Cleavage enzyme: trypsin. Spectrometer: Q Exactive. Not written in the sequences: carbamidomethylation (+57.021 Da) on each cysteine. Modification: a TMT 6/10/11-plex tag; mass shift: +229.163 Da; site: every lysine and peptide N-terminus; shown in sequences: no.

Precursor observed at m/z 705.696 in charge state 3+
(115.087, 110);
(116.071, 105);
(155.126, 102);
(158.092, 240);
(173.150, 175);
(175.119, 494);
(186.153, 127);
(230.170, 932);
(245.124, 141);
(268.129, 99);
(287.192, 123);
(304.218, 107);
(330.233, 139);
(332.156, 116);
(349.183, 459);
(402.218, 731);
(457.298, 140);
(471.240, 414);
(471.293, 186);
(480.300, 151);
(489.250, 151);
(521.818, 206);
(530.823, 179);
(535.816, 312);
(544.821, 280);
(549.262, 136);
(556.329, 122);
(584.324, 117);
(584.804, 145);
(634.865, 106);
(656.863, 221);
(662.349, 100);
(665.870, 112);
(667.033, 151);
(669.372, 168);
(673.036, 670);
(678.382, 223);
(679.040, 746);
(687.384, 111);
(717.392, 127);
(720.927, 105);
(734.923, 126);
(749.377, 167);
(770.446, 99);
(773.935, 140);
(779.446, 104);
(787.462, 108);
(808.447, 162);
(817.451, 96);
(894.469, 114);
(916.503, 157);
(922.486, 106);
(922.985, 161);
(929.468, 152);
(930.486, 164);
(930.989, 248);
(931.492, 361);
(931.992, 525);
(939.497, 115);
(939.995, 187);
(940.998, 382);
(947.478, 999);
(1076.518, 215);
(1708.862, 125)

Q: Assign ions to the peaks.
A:
y_1 175.12
y_3 349.18
y_5 549.26
y_6 662.35
y_7 749.38
y_9 947.48
y_10 1076.52
y_11++ 717.39
y_12++ 773.94
b_1 287.19
b_2 402.22
b_6++ 584.80
y_1-NH3 158.09
y_2-NH3 245.12
y_3-NH3 332.16
y_9-H2O 929.47
y_13-H3PO4++ 808.45
b_3-H3PO4 471.24
b_4-H3PO4 584.32
b_5-H3PO4++ 471.29
b_6-H3PO4++ 535.82
b_8-H3PO4++ 634.87
b_9-H3PO4++ 678.38
b_10-H3PO4++ 734.92
b_11-H3PO4++ 770.45
precursor-H3PO4+++ 673.04
whole tag 230.17

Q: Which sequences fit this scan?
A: GDS[Phospho]LKEPTSIAESSR - 99%